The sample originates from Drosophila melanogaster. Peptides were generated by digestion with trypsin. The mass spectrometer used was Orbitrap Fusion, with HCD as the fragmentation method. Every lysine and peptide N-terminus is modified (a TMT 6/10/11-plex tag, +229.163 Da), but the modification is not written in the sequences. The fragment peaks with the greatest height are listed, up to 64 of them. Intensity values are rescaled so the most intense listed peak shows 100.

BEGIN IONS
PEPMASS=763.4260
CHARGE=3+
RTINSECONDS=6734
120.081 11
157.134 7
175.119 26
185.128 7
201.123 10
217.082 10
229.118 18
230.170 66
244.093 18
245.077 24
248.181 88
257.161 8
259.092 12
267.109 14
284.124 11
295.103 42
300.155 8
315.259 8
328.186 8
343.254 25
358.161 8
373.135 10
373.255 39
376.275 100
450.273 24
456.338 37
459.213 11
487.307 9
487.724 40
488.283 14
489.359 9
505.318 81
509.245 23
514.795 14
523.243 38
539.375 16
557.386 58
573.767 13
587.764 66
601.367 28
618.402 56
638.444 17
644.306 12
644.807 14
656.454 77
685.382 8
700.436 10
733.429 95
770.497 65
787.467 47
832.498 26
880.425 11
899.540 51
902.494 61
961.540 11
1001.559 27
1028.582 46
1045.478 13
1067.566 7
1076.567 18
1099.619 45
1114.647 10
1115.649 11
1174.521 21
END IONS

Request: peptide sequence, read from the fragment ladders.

The precursor has m/z 763.4260 and charge 3+, which gives a neutral mass of 2287.256 Da.

y ions in order from the C-terminus, measured from water plus a proton (19.018):
y1 376.275: +357.257 = K(+229.16)
y2 505.318: +129.043 = E
y3 618.402: +113.084 = L/I
y4 733.429: +115.027 = D
y5 832.498: +99.069 = V
y6 961.540: +129.042 = E
y7 1076.567: +115.027 = D
From: last y ion; to: whole peptide (MH+); difference: 1211.70 = residues not identified by this step

b series, N-terminal end first, starting from the mass of a proton (1.007):
b1 343.254: +342.247 = L/I with the terminal +229.16
b2 456.338: +113.084 = L/I
b3 557.386: +101.048 = T
b4 656.454: +99.068 = V
b5 770.497: +114.043 = N
b6 899.540: +129.043 = E
b7 1028.582: +129.042 = E
b8 1099.619: +71.037 = A

Joining the ladders at b 1099.619 and y 1076.567: 113.08 = L/I

The match is the peptide LLTVNEEALDEVDLEK. Its calculated mass is 2287.256 Da. Note that the steps do not separate L from I.

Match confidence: firm
Ion assignments:
m/z 376.275: y1 +K
m/z 505.318: y2 +E
m/z 618.402: y3 +L
m/z 733.429: y4 +D
m/z 832.498: y5 +V
m/z 961.540: y6 +E
m/z 1076.567: y7 +D
m/z 343.254: b1 +L
m/z 456.338: b2 +L
m/z 557.386: b3 +T
m/z 656.454: b4 +V
m/z 770.497: b5 +N
m/z 899.540: b6 +E
m/z 1028.582: b7 +E
m/z 1099.619: b8 +A
m/z 487.307: y2-H2O
m/z 539.375: b3-H2O
m/z 638.444: b4-H2O
m/z 315.259: a1
m/z 157.134: internal-AL-CO
m/z 185.128: internal-AL
m/z 201.123: internal-TV
m/z 217.082: internal-DE-CO
m/z 229.118: internal-LD
m/z 244.093: internal-NE
m/z 245.077: internal-DE
m/z 259.092: internal-EE
m/z 300.155: internal-ALD
m/z 328.186: internal-VDL
m/z 358.161: internal-LDE
m/z 373.135: internal-NEE
m/z 230.170: whole tag